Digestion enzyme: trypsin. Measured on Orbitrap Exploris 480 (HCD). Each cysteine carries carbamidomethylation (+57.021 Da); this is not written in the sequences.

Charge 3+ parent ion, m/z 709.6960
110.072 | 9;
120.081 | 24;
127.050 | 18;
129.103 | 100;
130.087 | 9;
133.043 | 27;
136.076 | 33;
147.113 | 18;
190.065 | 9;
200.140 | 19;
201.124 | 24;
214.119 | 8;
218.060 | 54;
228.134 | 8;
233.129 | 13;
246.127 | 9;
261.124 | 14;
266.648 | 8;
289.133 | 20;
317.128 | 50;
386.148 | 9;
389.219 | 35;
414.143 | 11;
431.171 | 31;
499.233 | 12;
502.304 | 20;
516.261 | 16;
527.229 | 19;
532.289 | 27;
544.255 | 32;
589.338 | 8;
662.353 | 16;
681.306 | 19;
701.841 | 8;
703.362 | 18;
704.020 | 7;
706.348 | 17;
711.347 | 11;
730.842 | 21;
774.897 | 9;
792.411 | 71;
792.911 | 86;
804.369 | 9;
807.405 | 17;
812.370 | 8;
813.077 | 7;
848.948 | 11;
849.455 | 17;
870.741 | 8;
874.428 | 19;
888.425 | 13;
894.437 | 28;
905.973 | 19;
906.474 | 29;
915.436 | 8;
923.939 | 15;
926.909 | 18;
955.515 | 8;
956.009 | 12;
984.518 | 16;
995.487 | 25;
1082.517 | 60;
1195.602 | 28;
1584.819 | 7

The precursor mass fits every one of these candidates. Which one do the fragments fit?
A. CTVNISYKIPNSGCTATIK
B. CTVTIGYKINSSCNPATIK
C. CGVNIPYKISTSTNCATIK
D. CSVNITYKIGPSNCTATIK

C: CGVNIPYKISTSTNCATIK. Counting the matched b and y ions gives 1 for A, 1 for B, 16 for C and 3 for D.

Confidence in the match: firm, 99%
Ions assigned:
| m/z | ion |
|---|---|
| 129.103 | y1-H2O |
| 130.087 | y1-NH3 |
| 133.043 | a1 |
| 136.076 | imm(Y) |
| 147.113 | y1 |
| 190.065 | a2 |
| 200.140 | NI-CO internal |
| 201.124 | IS internal |
| 214.119 | VN internal |
| 218.060 | b2 |
| 228.134 | NI internal |
| 233.129 | PY-CO internal |
| 261.124 | PY internal |
| 289.133 | a3 |
| 317.128 | b3 |
| 389.219 | PYK internal |
| 414.143 | b4-NH3 |
| 431.171 | b4 |
| 502.304 | IPYK internal |
| 516.261 | a5 |
| 527.229 | b5-NH3 |
| 544.255 | b5 |
| 589.338 | PYKIS internal |
| 662.353 | y12++ |
| 704.020 | prec-NH3+++ |
| 792.411 | y14++ |
| 792.911 | y14++ iso1 |
| 804.369 | b7 |
| 807.405 | y7 |
| 848.948 | y15++ |
| 849.455 | y15++ iso1 |
| 894.437 | y8 |
| 905.973 | y16++ |
| 906.474 | y16++ iso1 |
| 915.436 | b8-NH3 |
| 955.515 | y17++ |
| 956.009 | y17++ iso1 |
| 995.487 | y9 |
| 1082.517 | y10 |
| 1195.602 | y11 |